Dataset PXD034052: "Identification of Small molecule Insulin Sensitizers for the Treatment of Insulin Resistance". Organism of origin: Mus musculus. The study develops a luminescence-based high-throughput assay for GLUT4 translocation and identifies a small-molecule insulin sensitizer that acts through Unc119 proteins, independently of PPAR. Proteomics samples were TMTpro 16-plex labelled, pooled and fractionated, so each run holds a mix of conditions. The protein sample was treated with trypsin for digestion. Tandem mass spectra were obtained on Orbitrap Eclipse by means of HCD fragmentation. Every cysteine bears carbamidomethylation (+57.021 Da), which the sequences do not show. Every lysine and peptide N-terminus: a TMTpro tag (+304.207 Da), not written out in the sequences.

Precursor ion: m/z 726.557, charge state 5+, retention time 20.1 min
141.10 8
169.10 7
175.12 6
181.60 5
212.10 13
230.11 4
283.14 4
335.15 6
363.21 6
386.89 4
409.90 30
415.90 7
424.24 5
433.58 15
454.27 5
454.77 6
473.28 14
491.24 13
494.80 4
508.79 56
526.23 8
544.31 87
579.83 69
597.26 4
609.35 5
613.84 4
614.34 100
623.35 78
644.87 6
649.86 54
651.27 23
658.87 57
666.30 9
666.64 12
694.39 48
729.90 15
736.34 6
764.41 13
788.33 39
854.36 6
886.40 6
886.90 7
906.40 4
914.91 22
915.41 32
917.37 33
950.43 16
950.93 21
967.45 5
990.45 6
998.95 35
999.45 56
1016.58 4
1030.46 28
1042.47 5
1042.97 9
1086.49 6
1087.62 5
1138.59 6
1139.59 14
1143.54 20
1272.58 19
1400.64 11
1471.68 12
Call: RPAASSAAAASAAASSPAGGGGEAQELLEHCGVCR (0.99)
Modified residues: only the fixed ones
Formula: C141[13C]7H243N47[15N]2O53S2
Bonds covered: 24 of 34
Source protein: Transcription intermediary factor 1-beta (Trim28, Q62318)
Organism: Mus musculus
Fragment assignments: [(614.34, "b11-H2O(2+)"), (544.31, "b9(2+)"), (623.35, "b11(2+)"), (579.83, "b10(2+)"), (658.87, "b12(2+)"), (508.79, "b8(2+)"), (999.45, "y19(2+) 13C"), (649.86, "b12-H2O(2+)"), (694.39, "b13(2+)"), (788.33, "y6"), (998.95, "y19(2+)"), (917.37, "y7"), (915.41, "y17(2+) 13C"), (1030.46, "y8"), (651.27, "y5"), (914.91, "y17(2+)"), (950.93, "y18(2+) 13C"), (1143.54, "y9"), (1272.58, "y10"), (950.43, "y18(2+)"), (729.90, "b14(2+)"), (473.28, "b7(2+)"), (212.10, "internal AAS-H2O"), (491.24, "y4"), (764.41, "b15-H2O(2+)"), (1471.68, "y12"), (666.64, "y19(3+) 13C"), (1400.64, "y11"), (1042.97, "y20(2+) 13C"), (666.30, "y19(3+)"), (141.10, "internal PA-CO"), (886.90, "y16(2+) 13C"), (169.10, "internal PA"), (990.45, "y19-NH3(2+)"), (335.15, "y2"), (736.34, "y12(2+)"), (175.12, "y1"), (886.40, "y16(2+)"), (1087.62, "b9"), (1042.47, "y20(2+)"), (906.40, "y17-NH3(2+)"), (283.14, "internal PAGG"), (1016.58, "b8"), (230.11, "internal AAS")]